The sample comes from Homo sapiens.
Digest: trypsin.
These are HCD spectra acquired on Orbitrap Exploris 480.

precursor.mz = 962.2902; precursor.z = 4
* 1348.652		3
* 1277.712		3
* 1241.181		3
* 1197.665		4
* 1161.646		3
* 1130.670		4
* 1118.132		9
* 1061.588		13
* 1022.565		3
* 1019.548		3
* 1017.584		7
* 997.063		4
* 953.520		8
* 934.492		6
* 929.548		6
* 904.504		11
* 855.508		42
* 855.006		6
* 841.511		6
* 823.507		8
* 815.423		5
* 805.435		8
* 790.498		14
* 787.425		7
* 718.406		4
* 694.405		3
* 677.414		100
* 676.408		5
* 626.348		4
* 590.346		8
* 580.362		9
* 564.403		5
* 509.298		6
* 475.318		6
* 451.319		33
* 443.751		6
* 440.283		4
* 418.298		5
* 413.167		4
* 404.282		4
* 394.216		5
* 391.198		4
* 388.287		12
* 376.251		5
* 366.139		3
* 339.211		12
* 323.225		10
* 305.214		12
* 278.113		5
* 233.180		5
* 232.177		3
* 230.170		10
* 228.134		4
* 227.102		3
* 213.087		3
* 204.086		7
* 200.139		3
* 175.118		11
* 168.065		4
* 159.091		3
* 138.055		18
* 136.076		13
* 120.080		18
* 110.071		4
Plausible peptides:
1) [+304.2071]-AVDQSVLLM[+15.9949]K[+304.2071]PDAELSASSVYNLLPEK[+304.2071]: 99%
Modified residues: a TMTpro tag on the N-terminus, oxidation on M9, a TMTpro tag on K10 and a TMTpro tag on K27 | Formula: C153[13C]21H288N34[15N]6O53S | Explained intensity: 62% | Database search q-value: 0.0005 | Protein: Alpha-2-macroglobulin (A2M, P01023) | Residues: 599-625 | Organism: Homo sapiens | Observed mass: 3845.132 Da | Order not fixed by the main ion series: P11-A13, A17-L23
Assigned peaks: 136.08 imm(Y) | 200.14 NL-CO internal | 213.09 PD internal | 227.10 PE internal | 228.13 NL internal | 278.11 YN internal | 305.21 intact tag | 339.21 y(3)++ | 376.25 b(1) | 391.20 YNL internal | 413.17 PDAE internal | 451.32 y(1) | 475.32 b(2) | 580.36 y(2) | 590.35 b(3) | 677.41 y(3) | 718.41 b(4) | 787.43 b(5)-H2O | 790.50 y(4) | 805.44 b(5) | 855.51 b(10)++ | 904.50 b(6) | 997.06 b(13)++ | 1017.58 b(7) | 1061.59 b(14)++ | 1118.13 b(15)++ | 1130.67 b(8) | 1161.65 b(16)++ | 1277.71 b(9)